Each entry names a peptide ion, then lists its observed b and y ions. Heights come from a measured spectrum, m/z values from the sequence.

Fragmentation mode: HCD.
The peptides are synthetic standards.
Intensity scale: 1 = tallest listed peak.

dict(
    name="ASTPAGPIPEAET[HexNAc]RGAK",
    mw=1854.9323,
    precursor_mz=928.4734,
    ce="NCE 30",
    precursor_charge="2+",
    productMz=np.array([485.235,581.291,695.372,714.870,798.915,849.439,935.479,1161.575,1371.711,1428.733]),
    rel_int=np.array([0.04,0.08,0.15,0.08,0.84,0.06,0.06,1.00,0.30,0.14]),
    ann=["b6","y9++","b8","y12++","y14++","y15++","y7","y9","y11","y12"]
)

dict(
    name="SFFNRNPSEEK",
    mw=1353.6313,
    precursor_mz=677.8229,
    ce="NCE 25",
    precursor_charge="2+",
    productMz=np.array([147.113,235.108,276.155,382.176,383.685,405.198,475.728,487.239,492.230,540.249,560.773,589.283,604.770,634.307,652.320,703.326,766.363,859.427,863.416,950.448,973.470,1079.490,1120.538,1208.533]),
    rel_int=np.array([0.41,0.20,0.80,0.05,0.02,0.12,0.04,0.04,0.04,0.08,0.43,0.33,0.14,0.13,0.17,0.14,0.44,0.06,0.03,0.24,0.13,1.00,0.17,0.65]),
    ann=["y1","b2","y2","b3","b6++","y3","b8++","y8++","y4","b9++","y9++","y5","b10++","y10++","b5","y6","b6","y7","b7","b8","y8","b9","y9","b10"]
)

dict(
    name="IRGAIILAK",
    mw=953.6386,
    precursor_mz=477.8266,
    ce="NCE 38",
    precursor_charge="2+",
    productMz=np.array([147.113,218.150,270.192,312.713,331.234,398.251,444.318,511.335,624.419,685.461,737.503,808.540]),
    rel_int=np.array([0.45,0.36,0.06,0.01,0.07,0.11,0.01,0.83,1.00,0.01,0.35,0.08]),
    ann=["y1","y2","b2","b6++","y3","b4","y4","b5","b6","y7","b7","b8"]
)

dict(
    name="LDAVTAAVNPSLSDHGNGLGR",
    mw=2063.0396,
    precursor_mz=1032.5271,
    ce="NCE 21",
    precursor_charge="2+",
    productMz=np.array([175.119,232.140,300.155,399.224,500.271,571.309,573.310,642.346,710.369,741.414,747.376,782.895,825.396,833.419,855.457,882.953,912.428,918.472,1025.512,1112.544,1209.597,1239.658,1323.640,1422.708,1491.744,1493.745,1564.783,1665.830]),
    rel_int=np.array([0.05,0.06,0.08,0.08,0.08,0.17,0.15,0.29,0.21,0.31,0.08,0.10,0.07,0.21,0.31,0.06,0.19,0.32,0.12,0.08,1.00,0.06,0.73,0.22,0.09,0.20,0.06,0.10]),
    ann=["y1","y2","b3","b4","b5","b6","y6","b7","y7","b8","y15++","y16++","y8","y17++","b9","y18++","y9","y19++","y10","y11","y12","b13","y13","y14","b15","y15","y16","y17"]
)

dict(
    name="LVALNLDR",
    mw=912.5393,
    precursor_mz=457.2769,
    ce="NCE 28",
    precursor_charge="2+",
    productMz=np.array([175.119,213.160,284.197,290.146,403.230,517.273,630.357,701.394,800.462]),
    rel_int=np.array([0.04,0.25,0.08,0.01,0.03,0.15,0.15,1.00,0.09]),
    ann=["y1","b2","b3","y2","y3","y4","y5","y6","y7"]
)

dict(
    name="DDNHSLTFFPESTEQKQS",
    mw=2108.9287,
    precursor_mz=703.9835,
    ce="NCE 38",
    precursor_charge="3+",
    productMz=np.array([106.050,231.061,234.108,362.203,482.163,490.262,517.243,569.195,619.305,682.279,720.352,783.327,807.384,930.395,936.427,1033.480,1077.464]),
    rel_int=np.array([0.32,0.08,0.31,0.46,0.69,0.24,0.19,1.00,0.08,0.51,0.20,0.71,0.27,0.44,0.10,0.41,0.24]),
    ann=["y1","b2","y2","y3","b4","y4","y9++","b5","y5","b6","y6","b7","y7","b8","y8","y9","b9"]
)

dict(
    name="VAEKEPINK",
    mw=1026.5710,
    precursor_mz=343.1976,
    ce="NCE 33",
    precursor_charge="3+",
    productMz=np.array([147.113,171.113,236.150,261.156,364.719,374.240,384.219,464.759,471.293,557.293,600.335,728.430,857.473]),
    rel_int=np.array([0.37,0.13,0.04,1.00,0.09,0.18,0.03,0.03,0.96,0.03,0.23,0.27,0.04]),
    ann=["y1","b2","y4++","y2","y6++","y3","b7++","y8++","y4","b5","y5","y6","y7"]
)

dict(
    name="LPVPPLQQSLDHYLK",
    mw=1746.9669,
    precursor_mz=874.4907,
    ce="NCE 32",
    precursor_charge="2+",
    productMz=np.array([147.113,211.144,260.197,310.213,407.265,423.260,560.319,663.364,671.362,719.888,744.896,769.422,875.462,1003.521,1131.579,1188.662,1244.663,1341.716,1438.769,1537.837]),
    rel_int=np.array([0.03,0.26,0.05,0.07,0.04,0.04,0.10,0.04,0.07,1.00,0.02,0.02,0.03,0.02,0.02,0.03,0.02,0.10,0.23,0.03]),
    ann=["y1","b2","y2","b3","b4","y3","y4","b12++","y11++","y12++","b13++","y13++","y7","y8","y9","b11","y10","y11","y12","y13"]
)

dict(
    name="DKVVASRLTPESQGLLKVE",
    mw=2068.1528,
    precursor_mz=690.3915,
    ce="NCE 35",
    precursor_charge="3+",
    productMz=np.array([148.060,244.129,247.129,343.198,375.224,442.266,488.308,513.303,550.303,642.351,658.413,706.381,734.891,814.454,847.975,863.989,869.520,873.504,913.523,970.568,1099.599]),
    rel_int=np.array([0.26,1.00,0.32,0.82,0.65,0.18,0.18,0.08,0.08,0.05,0.11,0.05,0.31,0.25,0.06,0.46,0.06,0.11,0.42,0.23,0.12]),
    ann=["y1","b2","y2","b3","y3","b4","y4","b5","y10++","b12++","y6","b13++","b14++","y15++","b16++","y16++","b8","y8","y17++","b9","y10"]
)

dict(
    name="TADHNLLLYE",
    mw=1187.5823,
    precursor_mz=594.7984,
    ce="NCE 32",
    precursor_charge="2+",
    productMz=np.array([148.060,311.124,326.656,383.198,424.208,425.178,539.221,652.305,765.389,878.473,1041.536]),
    rel_int=np.array([0.50,0.90,0.02,0.05,0.03,0.08,0.26,0.68,1.00,0.74,0.08]),
    ann=["y1","y2","b6++","b7++","y3","b4","b5","b6","b7","b8","b9"]
)

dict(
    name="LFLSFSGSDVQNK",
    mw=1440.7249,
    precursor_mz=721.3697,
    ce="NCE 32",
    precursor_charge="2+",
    productMz=np.array([147.113,261.160,374.244,389.214,461.276,488.283,491.235,603.310,690.342,747.363,834.395,981.464,1068.496,1181.584,1328.648]),
    rel_int=np.array([0.10,1.00,0.08,0.15,0.04,0.17,0.03,0.05,0.06,0.27,0.42,0.27,0.43,0.24,0.03]),
    ann=["y1","b2","b3","y3","b4","y4","y9++","y5","y6","y7","y8","y9","y10","b11","y12"]
)

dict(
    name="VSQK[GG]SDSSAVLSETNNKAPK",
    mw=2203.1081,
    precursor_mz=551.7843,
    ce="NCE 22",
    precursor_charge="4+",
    productMz=np.array([147.113,187.108,279.156,315.166,380.185,423.701,467.217,494.757,502.736,551.299,600.833,630.645,636.351,673.343,679.867,702.354,723.383,759.363,780.897,824.413,846.395]),
    rel_int=np.array([0.01,0.02,0.01,0.01,0.03,0.01,0.01,0.06,0.02,1.00,0.09,0.03,0.06,0.04,0.04,0.09,0.06,0.02,0.02,0.02,0.02]),
    ann=["y1","b2","b4++","b3","b6++","b7++","b8++","y9++","b9++","y10++","y11++","b17+++","y12++","y18+++","y13++","y19+++","y14++","b6","y15++","y16++","b7"]
)

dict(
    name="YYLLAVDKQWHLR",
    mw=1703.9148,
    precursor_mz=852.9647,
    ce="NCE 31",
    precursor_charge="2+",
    productMz=np.array([175.119,288.203,327.134,425.262,434.251,440.218,491.764,541.299,553.302,576.817,611.341,624.339,633.359,689.901,723.408,739.400,771.433,838.435,867.495,966.529,982.522,1081.590,1094.588,1152.627,1265.711,1378.795,1417.726,1530.810,1541.859]),
    rel_int=np.array([0.15,0.09,1.00,0.13,0.03,0.57,0.03,0.07,0.08,0.15,0.19,0.10,0.27,0.34,0.04,0.19,0.12,0.02,0.39,0.02,0.52,0.49,0.03,0.75,0.37,0.18,0.02,0.02,0.01]),
    ann=["y1","y2","b2","y3","y6++","b3","y7++","y8++","b4","y9++","y4","b5","y10++","y11++","b6","y5","y12++","b7","y6","b8","y7","y8","b9","y9","y10","y11","b11","b12","y12"]
)